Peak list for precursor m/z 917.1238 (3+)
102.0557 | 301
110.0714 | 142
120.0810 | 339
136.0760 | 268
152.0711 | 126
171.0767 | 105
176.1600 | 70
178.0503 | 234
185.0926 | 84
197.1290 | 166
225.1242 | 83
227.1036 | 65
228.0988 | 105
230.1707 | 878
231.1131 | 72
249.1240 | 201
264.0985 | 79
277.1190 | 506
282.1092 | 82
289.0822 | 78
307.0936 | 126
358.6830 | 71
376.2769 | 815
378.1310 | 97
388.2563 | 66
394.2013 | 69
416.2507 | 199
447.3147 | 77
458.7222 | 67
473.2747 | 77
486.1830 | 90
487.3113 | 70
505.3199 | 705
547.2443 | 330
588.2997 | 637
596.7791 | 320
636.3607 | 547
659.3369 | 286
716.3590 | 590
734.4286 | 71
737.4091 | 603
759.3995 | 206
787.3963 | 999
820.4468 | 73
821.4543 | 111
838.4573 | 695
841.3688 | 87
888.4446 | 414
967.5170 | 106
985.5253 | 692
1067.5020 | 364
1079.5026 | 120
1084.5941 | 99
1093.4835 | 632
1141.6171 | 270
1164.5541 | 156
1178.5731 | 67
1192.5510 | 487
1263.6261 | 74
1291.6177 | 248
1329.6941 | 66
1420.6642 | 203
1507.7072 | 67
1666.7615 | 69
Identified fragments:
- y1 +K[TMT6plex], 376.28
- y2 +E, 505.32
- y3 +M, 636.36
- y4 +T, 737.41
- y5 +T, 838.46
- y6 +F, 985.53
- b1 +[TMT6plex]-W, 416.25
- b2 +G, 473.27
- b3 +D, 588.30
- b4 +A, 659.34
- b5 +G, 716.36
- b6 +A, 787.40
- b8 +EY, 1079.50
- b9 +V, 1178.57
- y2-H2O, 487.31
- y5-H2O, 820.45
- y6-H2O, 967.52
- a1, 388.26
- a6, 759.40
- internal-FT-H2O, 231.11
- internal-FT, 249.12
- immonium E, 102.06
- immonium F, 120.08
- immonium Y, 136.08
- cleaved tag, 230.17
Sequence: [TMT6plex]-WGDAGAEYVVESTGIFTTMEK[TMT6plex]
Confidence: 0.90
Modified residues: a TMT 6/10/11-plex tag on the N-terminus and a TMT 6/10/11-plex tag on K21
Calculated mass: 2748.3722 Da
Precursor error: -8.2 ppm
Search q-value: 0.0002
Measured neutral mass: 2748.350 Da

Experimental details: The material is from Rattus norvegicus. The sample: strain: INS-1E; material: cell lysate; medium: Krebs-Ringer bicarbonate HEPES buffer; extract: TiO2 phosphopeptide-enriched; multiplexed conditions: high glucose 16.7 mM and low glucose 2.5 mM at 5, 30 and 60 min. Cleavage enzyme: trypsin. Instrument of acquisition: LTQ Orbitrap Elite.